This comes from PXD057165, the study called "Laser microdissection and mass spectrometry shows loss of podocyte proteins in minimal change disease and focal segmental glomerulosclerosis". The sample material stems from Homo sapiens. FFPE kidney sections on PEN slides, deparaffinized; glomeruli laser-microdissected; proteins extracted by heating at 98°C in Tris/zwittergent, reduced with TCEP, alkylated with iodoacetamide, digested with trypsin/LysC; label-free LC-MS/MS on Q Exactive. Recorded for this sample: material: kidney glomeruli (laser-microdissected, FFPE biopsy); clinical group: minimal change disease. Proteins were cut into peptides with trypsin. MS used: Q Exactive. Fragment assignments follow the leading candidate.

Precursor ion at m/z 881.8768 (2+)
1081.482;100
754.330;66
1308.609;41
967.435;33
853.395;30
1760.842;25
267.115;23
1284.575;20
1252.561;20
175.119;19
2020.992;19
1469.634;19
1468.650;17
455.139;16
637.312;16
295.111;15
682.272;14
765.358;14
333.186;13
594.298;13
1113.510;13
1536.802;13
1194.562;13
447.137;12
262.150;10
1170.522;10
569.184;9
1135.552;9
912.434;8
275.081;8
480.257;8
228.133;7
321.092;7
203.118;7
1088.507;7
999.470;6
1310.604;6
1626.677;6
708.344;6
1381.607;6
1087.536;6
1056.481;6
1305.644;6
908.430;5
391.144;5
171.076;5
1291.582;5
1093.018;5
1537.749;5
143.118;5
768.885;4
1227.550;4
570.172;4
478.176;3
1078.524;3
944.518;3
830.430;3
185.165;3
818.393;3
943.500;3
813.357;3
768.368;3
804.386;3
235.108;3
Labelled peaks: 175.119 is y1 | 262.150 is y2 | 333.186 is y3 | 480.257 is y4 | 594.298 is y5 | 754.330 is y6 | 853.395 is y7 | 967.435 is y8 | 1081.482 is y9 | 1194.562 is y10 | 1308.609 is y11 | 1468.650 is y12 | 295.111 is b2 | 455.139 is b3 | 569.184 is b4 | 682.272 is b5 | 1291.582 is y11-NH3 | 391.144 is b3-CH4SO | 267.115 is a2 | 228.133 is int NI | 275.081 is int C[+57.0215]N
Proposed peptides:
  M[+15.9949]FC[+57.0215]NINNVC[+57.0215]NFASR (99%)
Theoretical neutral mass: 1761.7385 Da
Error: +0.3 ppm
Intensity explained: 58%
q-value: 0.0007
Protein's organism: Homo sapiens
Residues whose order the peaks leave open: M1-F2